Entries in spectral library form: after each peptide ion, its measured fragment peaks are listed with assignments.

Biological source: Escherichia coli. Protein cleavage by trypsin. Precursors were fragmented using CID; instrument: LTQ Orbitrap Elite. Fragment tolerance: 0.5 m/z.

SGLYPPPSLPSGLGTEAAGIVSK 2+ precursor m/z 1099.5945
377.14 2
393.23 3 a4
397.33 2
446.15 2
474.39 3
492.35 3
493.36 2
514.26 2
516.34 2
518.39 6 b5
540.26 2
558.60 2
574.36 3 y6
577.59 2
615.53 4 b6
616.47 3
645.51 4 y7
650.30 2
677.45 4
687.43 2
691.42 2
725.33 2
740.51 2
755.11 2
794.33 2
799.36 4 b8
800.28 2 b8 13C
801.07 5
801.75 2
803.57 2
812.40 3
841.31 2
867.53 2
874.13 3
883.18 2
889.17 15
889.83 100 y19++
894.37 7 b9-H2O
906.20 2
912.44 15 b9
913.69 6
919.43 2
932.54 3 y10
947.56 2
951.29 2
971.15 5 y20++
987.61 4
1005.82 2
1020.57 2
1030.69 2
1054.48 2
1069.71 2
1081.62 4
1108.31 2
1109.83 3
1115.64 2
1139.73 2
1152.90 2
1186.87 2
1212.96 2
1240.80 2
1242.47 3
1244.56 2
1286.62 32 y14
1287.58 17 y14 13C
1288.81 5
1310.57 3
1311.40 17
1313.73 2
1370.86 2
1378.80 2
1380.92 2
1387.82 2
1392.76 10
1393.71 3
1399.92 5 y15
1446.91 5
1459.77 3
1486.90 3 y16
1513.27 2
1537.37 2
1545.07 3
1553.66 3 b16
1584.09 5 y17
1584.70 3
1585.48 2
1601.85 2
1632.05 2
1680.95 13 y18
1681.86 4 y18 13C
1682.55 8
1695.84 3 b18
1696.66 2 b18 13C
1732.77 2
1777.89 8 y19
1778.77 18
1780.05 4
1954.95 2
1964.82 2
1965.78 2
Confidence in the match: 0.99

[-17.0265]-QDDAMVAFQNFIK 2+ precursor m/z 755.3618
258.38 11
259.17 31
260.39 9
285.90 8
341.22 11
342.02 6
370.52 9
371.30 9
372.16 24
374.15 7
390.26 15
407.10 8 y3
409.27 12
412.48 13
413.13 28 b4
414.02 9 b4 13C
425.32 7
431.27 10
437.34 20
440.22 8
451.23 7
457.39 30
464.17 9
468.24 7
485.24 35
492.41 10
497.47 6
498.72 17
502.45 8
521.85 11
526.28 10
542.43 8
544.10 73 b5
567.57 12
578.30 17
596.20 9
597.37 7
605.27 10
607.27 6
609.60 8
610.71 8
615.40 14
625.41 18
642.50 9 y11++
643.14 62 b6
644.20 14 b6 13C
649.33 57 y5
650.34 11 y5 13C
668.19 9
669.84 8
682.58 14
685.33 7
690.36 18
691.17 7
694.15 6
702.32 67
703.35 14
711.44 39
714.44 41 b7
719.26 7
727.36 25
728.27 14
733.35 11
734.32 20
735.56 10
737.48 44
745.77 19
746.75 7
762.59 11
779.35 17 y6-NH3
796.44 71 y6
797.37 18 y6 13C
800.66 10
815.51 18
836.32 8
845.00 11
850.42 7 y7-NH3
861.13 23 b8
867.34 100 y7
868.57 22
889.87 15
903.39 8
928.74 22
929.94 21
956.40 9
958.03 18
966.66 43 y8
967.82 16 y8 13C
974.34 6
977.97 12
980.41 11
982.39 9
988.21 6
995.40 14
1006.55 8
1010.16 8
1119.50 9
1184.94 11
1268.67 7
1367.00 7
Confidence in the match: 0.99